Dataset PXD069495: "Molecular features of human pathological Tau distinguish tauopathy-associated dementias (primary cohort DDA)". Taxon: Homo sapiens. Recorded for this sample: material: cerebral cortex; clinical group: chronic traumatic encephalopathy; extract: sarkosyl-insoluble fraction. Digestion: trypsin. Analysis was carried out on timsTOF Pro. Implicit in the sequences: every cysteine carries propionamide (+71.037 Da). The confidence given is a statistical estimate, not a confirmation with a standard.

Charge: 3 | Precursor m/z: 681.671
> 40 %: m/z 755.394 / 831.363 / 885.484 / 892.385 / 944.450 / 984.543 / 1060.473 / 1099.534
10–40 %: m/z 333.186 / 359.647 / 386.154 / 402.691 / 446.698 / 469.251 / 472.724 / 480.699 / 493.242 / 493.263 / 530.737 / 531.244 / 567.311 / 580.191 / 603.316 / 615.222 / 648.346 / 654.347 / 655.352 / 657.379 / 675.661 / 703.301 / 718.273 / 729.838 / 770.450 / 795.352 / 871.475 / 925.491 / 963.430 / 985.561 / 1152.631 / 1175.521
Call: TYSHDNIICGITSVSFSK - 0.90
Mods: only the fixed ones
Monoisotopic mass: 2041.9779 Da
Protein match: Guanine nucleotide-binding protein G(I)/G(S)/G(T) subunit beta-1 (GNB1, P62873)
Position in protein: 263-280
Protein's organism: Homo sapiens
Observed mass: 2041.991 Da
Matched peaks: b7 at 831.363 | y7 at 755.394 | y10 at 1099.534 | b8 at 944.450 | b6 at 718.273 | y6 at 654.347 | y5 at 567.311 | prec-H2O+++ at 675.661 | y9 at 925.491 | b10 at 1175.521 | b8++ at 472.724 | b13-H2O++ at 729.838 | b6++ at 359.647